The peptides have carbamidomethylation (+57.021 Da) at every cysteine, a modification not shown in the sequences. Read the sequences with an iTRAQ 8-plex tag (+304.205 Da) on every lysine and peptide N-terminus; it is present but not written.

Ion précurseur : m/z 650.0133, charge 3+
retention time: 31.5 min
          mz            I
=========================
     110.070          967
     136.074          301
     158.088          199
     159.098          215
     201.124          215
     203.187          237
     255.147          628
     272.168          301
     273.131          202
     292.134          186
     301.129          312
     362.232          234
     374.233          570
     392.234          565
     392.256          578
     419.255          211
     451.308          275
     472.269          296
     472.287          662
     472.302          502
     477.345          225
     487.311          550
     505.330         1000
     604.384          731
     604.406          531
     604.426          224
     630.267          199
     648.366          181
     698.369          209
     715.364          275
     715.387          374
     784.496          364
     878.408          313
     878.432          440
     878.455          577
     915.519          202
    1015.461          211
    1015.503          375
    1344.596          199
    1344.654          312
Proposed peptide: SIVPTMHYQDSLPR
Confidence in the match: 0.99
Runners-up: none in contention
Matched intensity: 54%
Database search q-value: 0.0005
Protein: Carnitine O-palmitoyltransferase 2, mitochondrial (CPT2, A0ABI7ZFN6)
Location: 38-51
Species: Felis catus
Neutral mass: 1947.018 Da
What each peak is:
- y2, 272.168
- y4, 472.287
- y6, 715.364
- y7, 878.432
- y8, 1015.503
- y11, 1344.654
- b2, 505.330
- b3, 604.406
- y2-17, 255.147
- b2-18, 487.311
- b5-18, 784.496
- b6-18, 915.519
- b13-18(2+), 878.455
- int SL, 201.124
- int HY, 301.129
- int PTMHY, 630.267
- Imm-H, 110.070
- Imm-Y, 136.074

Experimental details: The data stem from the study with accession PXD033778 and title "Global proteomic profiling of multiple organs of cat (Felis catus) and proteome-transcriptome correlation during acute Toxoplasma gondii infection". Sample origin: Felis catus. Sample conditions: time: 7 days post-infection. The digest was prepared with trypsin. The instrument was TripleTOF 5600.